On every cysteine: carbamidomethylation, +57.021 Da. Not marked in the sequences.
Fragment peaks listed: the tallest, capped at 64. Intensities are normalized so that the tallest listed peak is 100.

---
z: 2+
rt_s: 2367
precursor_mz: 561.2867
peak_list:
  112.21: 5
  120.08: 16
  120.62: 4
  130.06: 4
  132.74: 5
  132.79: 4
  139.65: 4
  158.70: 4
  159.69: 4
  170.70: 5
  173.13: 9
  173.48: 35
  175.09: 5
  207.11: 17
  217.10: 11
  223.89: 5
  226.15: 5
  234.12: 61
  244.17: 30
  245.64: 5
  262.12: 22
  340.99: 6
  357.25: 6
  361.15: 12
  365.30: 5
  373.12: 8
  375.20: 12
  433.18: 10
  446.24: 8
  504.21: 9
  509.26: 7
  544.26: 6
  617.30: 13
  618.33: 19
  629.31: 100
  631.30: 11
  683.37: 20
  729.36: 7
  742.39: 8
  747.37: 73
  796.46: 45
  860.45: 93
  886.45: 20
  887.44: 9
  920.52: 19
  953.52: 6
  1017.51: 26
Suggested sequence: NFLEM(ox)NLPK
Match probability: 0.99
Lower-ranked matches: n/a
Modifications: oxidation on M5
Elemental formula: C50H80N12O15S
Theoretical neutral mass: 1120.5587 Da
Precursor error: +0.1 ppm
Intensity explained: 50%
Bond coverage: 5 of 8
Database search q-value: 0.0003
Organism: Schizosaccharomyces japonicus
Measured neutral mass: 1120.559 Da
Peak annotations:
imm F: 120.08
y_2-H2O: 226.15
a_2: 234.12
y_2: 244.17
b_2: 262.12
y_3: 357.25
b_3: 375.20
y_5: 618.33
y_6-CH4SO: 683.37
y_6-H2O: 729.36
y_6: 747.37
y_7-CH4SO: 796.46
y_7: 860.45

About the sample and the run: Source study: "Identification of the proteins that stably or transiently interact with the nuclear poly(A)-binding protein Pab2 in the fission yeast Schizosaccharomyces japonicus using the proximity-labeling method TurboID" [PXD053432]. The sample was prepared from Schizosaccharomyces japonicus. Experimental condition: material: vegetative cells; genotype: Pab2-TurboID fusion; treatment: bait: Pab2-TurboID proximity labeling; extract: streptavidin enrichment of biotinylated proteins. Proteolysis: trypsin. Instrument: Orbitrap Fusion; fragmentation: HCD.